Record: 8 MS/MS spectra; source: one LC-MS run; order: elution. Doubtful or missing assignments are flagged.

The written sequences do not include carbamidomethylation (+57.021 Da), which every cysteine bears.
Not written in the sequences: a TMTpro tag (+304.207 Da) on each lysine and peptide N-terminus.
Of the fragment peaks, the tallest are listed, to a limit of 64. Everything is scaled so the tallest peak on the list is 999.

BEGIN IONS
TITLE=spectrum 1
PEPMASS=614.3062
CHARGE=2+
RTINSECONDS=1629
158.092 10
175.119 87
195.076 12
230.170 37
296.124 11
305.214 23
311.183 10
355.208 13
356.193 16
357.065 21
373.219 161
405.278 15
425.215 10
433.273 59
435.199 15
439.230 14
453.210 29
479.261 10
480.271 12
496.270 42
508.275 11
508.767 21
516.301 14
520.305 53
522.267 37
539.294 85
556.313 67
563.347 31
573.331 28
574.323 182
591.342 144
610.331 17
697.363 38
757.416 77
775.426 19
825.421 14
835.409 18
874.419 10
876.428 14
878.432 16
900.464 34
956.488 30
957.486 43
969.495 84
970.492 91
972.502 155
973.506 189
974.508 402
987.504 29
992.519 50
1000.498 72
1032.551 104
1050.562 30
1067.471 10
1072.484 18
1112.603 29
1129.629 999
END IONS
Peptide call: QSAPS(ph)PTR
Chance of being right: 0.99
Marked peaks: 158.09 -> y1-17; 175.12 -> y1; 305.21 -> cleaved tag; 355.21 -> y3-18; 356.19 -> y3-17; 373.22 -> y3; 405.28 -> a1; 433.27 -> b1; 520.31 -> b2; 539.29 -> y5-98; 563.35 -> a3; 573.33 -> b3-18; 591.34 -> b3; 610.33 -> y6-98; 697.36 -> y7-98; 757.42 -> b5-98

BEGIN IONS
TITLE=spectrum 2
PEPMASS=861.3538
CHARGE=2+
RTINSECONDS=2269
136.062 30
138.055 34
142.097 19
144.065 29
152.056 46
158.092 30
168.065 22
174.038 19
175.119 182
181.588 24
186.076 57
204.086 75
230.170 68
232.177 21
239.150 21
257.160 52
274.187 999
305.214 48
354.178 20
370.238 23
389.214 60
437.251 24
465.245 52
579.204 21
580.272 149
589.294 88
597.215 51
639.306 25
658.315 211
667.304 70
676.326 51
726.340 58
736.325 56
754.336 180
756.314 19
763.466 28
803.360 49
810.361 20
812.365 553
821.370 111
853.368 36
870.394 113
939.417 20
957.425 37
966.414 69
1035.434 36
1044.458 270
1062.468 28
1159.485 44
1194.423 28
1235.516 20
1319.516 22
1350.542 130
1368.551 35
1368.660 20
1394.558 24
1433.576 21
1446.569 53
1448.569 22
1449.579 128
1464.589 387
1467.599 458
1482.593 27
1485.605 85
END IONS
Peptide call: CDSSPDS(ph)AEDVR
Chance of being right: 0.99
Marked peaks: 158.09 -> y1-17; 175.12 -> y1; 257.16 -> y2-17; 274.19 -> y2; 305.21 -> cleaved tag; 389.21 -> y3; 437.25 -> a1; 465.25 -> b1; 580.27 -> b2; 589.29 -> y5; 639.31 -> a3; 658.32 -> y6-98; 667.30 -> b3; 726.34 -> a4; 736.33 -> b4-18; 754.34 -> b4; 812.37 -> prec-98(2+); 870.39 -> y8-98; 957.43 -> y9-98; 966.41 -> b6; 1035.43 -> b7-98; 1044.46 -> y10-98; 1159.49 -> y11-98; 1235.52 -> b9-98; 1350.54 -> b10-98

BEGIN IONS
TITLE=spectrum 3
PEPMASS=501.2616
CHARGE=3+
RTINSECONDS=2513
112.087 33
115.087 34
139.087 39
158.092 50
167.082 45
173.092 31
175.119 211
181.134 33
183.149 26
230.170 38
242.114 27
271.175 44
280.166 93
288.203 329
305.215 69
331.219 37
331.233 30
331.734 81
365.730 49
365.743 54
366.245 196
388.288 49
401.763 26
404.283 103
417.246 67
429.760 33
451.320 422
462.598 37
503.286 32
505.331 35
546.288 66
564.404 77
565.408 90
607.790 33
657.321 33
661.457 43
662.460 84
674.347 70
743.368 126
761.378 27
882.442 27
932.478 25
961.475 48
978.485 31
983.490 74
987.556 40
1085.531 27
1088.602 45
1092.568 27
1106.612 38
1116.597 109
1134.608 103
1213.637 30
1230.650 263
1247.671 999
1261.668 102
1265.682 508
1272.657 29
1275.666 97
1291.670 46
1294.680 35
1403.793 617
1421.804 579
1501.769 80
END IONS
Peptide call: VTRS(ph)QEELR
Chance of being right: 0.98
Marked peaks: 112.09 -> imm. R-17; 158.09 -> y1-17; 175.12 -> y1; 271.18 -> y2-17; 288.20 -> y2; 305.22 -> cleaved tag; 331.22 -> b3(2+); 365.73 -> b4-98(2+); 404.28 -> b1; 417.25 -> y3; 429.76 -> b5-98(2+); 505.33 -> b2; 546.29 -> y4; 607.79 -> b7(2+); 657.32 -> y5-17; 674.35 -> y5; 743.37 -> y6-98; 987.56 -> b6-98; 1085.53 -> b6; 1116.60 -> b7-98; 1501.77 -> prec

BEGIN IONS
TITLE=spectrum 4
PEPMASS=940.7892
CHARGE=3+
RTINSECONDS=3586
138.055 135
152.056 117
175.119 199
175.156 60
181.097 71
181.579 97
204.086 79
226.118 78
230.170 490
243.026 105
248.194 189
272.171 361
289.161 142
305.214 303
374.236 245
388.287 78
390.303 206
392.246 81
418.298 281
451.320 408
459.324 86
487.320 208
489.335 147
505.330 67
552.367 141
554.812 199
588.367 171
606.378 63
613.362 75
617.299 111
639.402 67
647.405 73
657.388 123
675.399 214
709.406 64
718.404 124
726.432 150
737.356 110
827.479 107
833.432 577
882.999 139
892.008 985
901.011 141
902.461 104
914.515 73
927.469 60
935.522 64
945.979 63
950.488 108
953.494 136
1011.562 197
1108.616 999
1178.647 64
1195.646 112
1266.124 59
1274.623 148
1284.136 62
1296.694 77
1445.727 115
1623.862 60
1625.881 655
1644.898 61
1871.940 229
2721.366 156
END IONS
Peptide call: IAGGDDPTEVS(ph)SEKEAQENR
Chance of being right: 0.30
Alternative assignments: IAGGDDPT(ph)EVSSEKEAQENR [0.30]; IAGGDDPTEVSS(ph)EKEAQENR [0.30]
Marked peaks (best match): 175.12 -> y1; 289.16 -> y2; 305.21 -> cleaved tag; 390.30 -> a1; 418.30 -> b1; 489.34 -> b2; 617.30 -> y5; 718.40 -> b5; 833.43 -> b6; 1178.65 -> y7

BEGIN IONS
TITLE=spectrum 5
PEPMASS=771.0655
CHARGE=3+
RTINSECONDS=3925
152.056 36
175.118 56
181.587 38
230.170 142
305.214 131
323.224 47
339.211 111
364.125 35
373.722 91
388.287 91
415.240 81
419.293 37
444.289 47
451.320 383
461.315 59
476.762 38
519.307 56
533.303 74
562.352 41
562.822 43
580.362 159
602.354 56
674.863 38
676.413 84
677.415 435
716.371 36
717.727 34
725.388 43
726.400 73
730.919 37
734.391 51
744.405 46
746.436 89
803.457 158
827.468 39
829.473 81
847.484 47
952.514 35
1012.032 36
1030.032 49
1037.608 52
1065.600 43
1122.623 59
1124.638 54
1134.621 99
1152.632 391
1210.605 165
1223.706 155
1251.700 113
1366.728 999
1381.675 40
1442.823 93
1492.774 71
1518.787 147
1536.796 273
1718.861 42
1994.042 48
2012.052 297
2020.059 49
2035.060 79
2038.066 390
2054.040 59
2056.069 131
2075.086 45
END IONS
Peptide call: RPYGSSLSVDTS(ph)PEK
Chance of being right: 0.99
Marked peaks: 305.21 -> cleaved tag; 339.21 -> y3(2+); 373.72 -> y4-98(2+); 451.32 -> y1; 461.32 -> b1; 476.76 -> b6(2+); 533.30 -> b7(2+); 562.35 -> y2-18; 580.36 -> y2; 674.86 -> b10-18(2+); 677.42 -> y3; 725.39 -> b11-18(2+); 734.39 -> b11(2+); 746.44 -> y4-98; 952.51 -> b6; 1037.61 -> a7; 1065.60 -> b7; 1124.64 -> a8; 1134.62 -> b8-18; 1152.63 -> b8; 1223.71 -> a9; 1251.70 -> b9; 1366.73 -> b10; 1492.77 -> y12-98; 1536.80 -> b12-98

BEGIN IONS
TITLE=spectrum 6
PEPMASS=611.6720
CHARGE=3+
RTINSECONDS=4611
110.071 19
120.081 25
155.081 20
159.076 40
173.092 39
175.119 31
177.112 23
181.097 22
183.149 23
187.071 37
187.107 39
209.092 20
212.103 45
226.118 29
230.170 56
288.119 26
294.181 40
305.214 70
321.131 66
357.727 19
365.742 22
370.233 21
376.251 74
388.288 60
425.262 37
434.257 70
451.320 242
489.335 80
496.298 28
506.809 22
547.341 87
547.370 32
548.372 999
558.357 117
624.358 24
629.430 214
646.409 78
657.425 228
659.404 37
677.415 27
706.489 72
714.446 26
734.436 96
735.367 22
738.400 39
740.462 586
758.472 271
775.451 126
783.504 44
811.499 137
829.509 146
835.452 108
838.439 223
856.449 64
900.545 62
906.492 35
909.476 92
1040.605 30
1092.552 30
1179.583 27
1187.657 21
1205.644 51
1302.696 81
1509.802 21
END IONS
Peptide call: ALS(ph)VTAATGEPK
Chance of being right: 0.99
Marked peaks: 155.08 -> internal TA-18; 159.08 -> internal TG; 173.09 -> internal TA; 187.07 -> internal GE; 288.12 -> internal TGE; 305.21 -> cleaved tag; 376.25 -> b1; 451.32 -> y1; 489.34 -> b2; 548.37 -> y2; 558.36 -> b3-98; 657.43 -> b4-98; 659.40 -> y3-18; 677.42 -> y3; 734.44 -> y4; 758.47 -> b5-98; 829.51 -> b6-98; 838.44 -> b5-18; 856.45 -> b5; 900.55 -> b7-98; 909.48 -> b6-18; 1187.66 -> b10-98

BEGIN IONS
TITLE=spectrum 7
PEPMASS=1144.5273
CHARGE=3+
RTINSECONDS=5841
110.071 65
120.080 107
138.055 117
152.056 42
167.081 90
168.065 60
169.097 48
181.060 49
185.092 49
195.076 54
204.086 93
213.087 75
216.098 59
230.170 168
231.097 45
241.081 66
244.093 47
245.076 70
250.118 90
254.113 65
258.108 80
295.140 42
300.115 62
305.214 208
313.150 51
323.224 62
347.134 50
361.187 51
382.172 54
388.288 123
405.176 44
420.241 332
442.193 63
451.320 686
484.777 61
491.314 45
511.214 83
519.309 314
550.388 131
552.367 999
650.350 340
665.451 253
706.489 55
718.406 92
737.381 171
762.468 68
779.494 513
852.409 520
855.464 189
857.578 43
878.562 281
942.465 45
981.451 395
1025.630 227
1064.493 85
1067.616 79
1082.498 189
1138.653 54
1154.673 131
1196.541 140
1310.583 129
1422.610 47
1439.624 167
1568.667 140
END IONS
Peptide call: DVMSDETNNEETES(ph)PSQEFVNITK
Chance of being right: 0.80
Alternative assignments: DVMSDETNNEETESPS(ph)QEFVNITK [0.15]
Marked peaks (best match): 120.08 -> imm. F; 167.08 -> internal PS-18; 185.09 -> internal PS; 213.09 -> internal ET-18; 216.10 -> internal TN; 231.10 -> internal ET; 244.09 -> internal NE; 245.08 -> internal DE; 258.11 -> internal QE; 295.14 -> internal PSQ-18; 305.21 -> cleaved tag; 313.15 -> internal PSQ; 361.19 -> internal FVN; 405.18 -> internal QEF; 420.24 -> b1; 442.19 -> internal PSQE; 451.32 -> y1; 491.31 -> a2; 519.31 -> b2; 552.37 -> y2; 650.35 -> b3; 665.45 -> y3; 737.38 -> b4; 762.47 -> y4-17; 779.49 -> y4; 852.41 -> b5; 878.56 -> y5; 981.45 -> b6; 1025.63 -> y6; 1064.49 -> b7-18; 1082.50 -> b7; 1154.67 -> y7; 1196.54 -> b8; 1310.58 -> b9; 1422.61 -> b10-17; 1439.62 -> b10; 1568.67 -> b11

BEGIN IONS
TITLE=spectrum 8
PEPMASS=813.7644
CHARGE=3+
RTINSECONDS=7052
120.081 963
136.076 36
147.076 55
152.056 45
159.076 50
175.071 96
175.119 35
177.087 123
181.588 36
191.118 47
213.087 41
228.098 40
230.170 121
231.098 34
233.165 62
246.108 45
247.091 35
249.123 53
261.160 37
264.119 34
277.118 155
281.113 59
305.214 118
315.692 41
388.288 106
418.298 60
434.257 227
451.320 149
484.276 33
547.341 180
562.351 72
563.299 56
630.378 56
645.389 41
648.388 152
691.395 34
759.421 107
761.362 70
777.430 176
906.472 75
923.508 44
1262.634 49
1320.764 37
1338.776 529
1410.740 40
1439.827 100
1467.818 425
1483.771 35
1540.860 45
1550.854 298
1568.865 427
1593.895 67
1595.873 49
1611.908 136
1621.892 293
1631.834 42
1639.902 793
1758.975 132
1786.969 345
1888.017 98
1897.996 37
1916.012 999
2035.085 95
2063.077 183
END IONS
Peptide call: ELTEEKETAFEFLSSA
Chance of being right: 0.99
Marked peaks: 120.08 -> imm. F; 147.08 -> internal SS-28; 159.08 -> y2-18; 175.07 -> internal SS; 177.09 -> y2; 213.09 -> internal TE-18; 231.10 -> internal TE; 233.17 -> internal FL-28; 246.11 -> y3-18; 249.12 -> internal FE-28; 261.16 -> internal FL; 264.12 -> y3; 277.12 -> internal FE; 305.21 -> cleaved tag; 434.26 -> b1; 547.34 -> b2; 562.35 -> internal EK; 630.38 -> b3-18; 648.39 -> b3; 691.40 -> internal EEK; 759.42 -> b4-18; 777.43 -> b4; 906.47 -> b5; 1320.76 -> b6-18; 1338.78 -> b6; 1439.83 -> a7; 1467.82 -> b7; 1550.85 -> b8-18; 1568.87 -> b8; 1611.91 -> a9; 1621.89 -> b9-18; 1639.90 -> b9; 1758.98 -> a10; 1786.97 -> b10; 1888.02 -> a11; 1898.00 -> b11-18; 1916.01 -> b11; 2035.09 -> a12; 2063.08 -> b12

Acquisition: In terms of species, the sample is from Mus musculus. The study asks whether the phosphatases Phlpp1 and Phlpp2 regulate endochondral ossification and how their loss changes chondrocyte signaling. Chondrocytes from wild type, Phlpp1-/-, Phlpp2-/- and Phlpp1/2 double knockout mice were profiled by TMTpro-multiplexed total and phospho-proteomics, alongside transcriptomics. Experimental condition: material: chondrocytes; extract: phosphopeptide enriched (Fe-NTA); fraction: 10. The peptides come from proteins digested with trypsin. Instrument for these spectra: Orbitrap Fusion Lumos.